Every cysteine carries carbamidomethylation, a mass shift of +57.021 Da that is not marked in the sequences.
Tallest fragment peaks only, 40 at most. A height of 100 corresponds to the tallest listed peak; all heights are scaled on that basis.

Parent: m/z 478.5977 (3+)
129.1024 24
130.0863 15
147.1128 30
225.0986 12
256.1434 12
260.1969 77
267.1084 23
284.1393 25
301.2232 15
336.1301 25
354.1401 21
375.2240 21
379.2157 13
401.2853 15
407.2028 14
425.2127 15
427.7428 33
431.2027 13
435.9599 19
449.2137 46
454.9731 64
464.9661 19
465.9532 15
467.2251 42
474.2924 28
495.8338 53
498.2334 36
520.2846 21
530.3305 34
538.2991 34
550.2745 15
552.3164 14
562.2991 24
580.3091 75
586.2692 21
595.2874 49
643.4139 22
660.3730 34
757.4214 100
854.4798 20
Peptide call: [+42.0106]-SHSLLPPWVDLK
Reliability: near certain, 99%
Molecular formula: C68H104N16O18 | Monoisotopic mass: 1432.7715 Da | Matched intensity: 67% | Species: Homo sapiens
Identified fragments:
* 129.1024 = y_1-H2O
* 130.0863 = y_1-NH3
* 147.1128 = y_1
* 225.0986 = internal HS
* 256.1434 = internal PW-CO
* 260.1969 = y_2
* 267.1084 = b_2
* 284.1393 = internal PW
* 336.1301 = b_3-H2O
* 354.1401 = b_3
* 375.2240 = y_3
* 379.2157 = y_6²⁺
* 427.7428 = y_7²⁺
* 449.2137 = b_4-H2O
* 467.2251 = b_4
* 474.2924 = y_4
* 498.2334 = internal PWVD
* 552.3164 = a_5
* 562.2991 = b_5-H2O
* 580.3091 = b_5
* 595.2874 = internal PPWVD
* 660.3730 = y_5
* 757.4214 = y_6
* 854.4798 = y_7

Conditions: Material from Homo sapiens was analysed. The peptides come from proteins digested with trypsin. Fragmentation was done with HCD.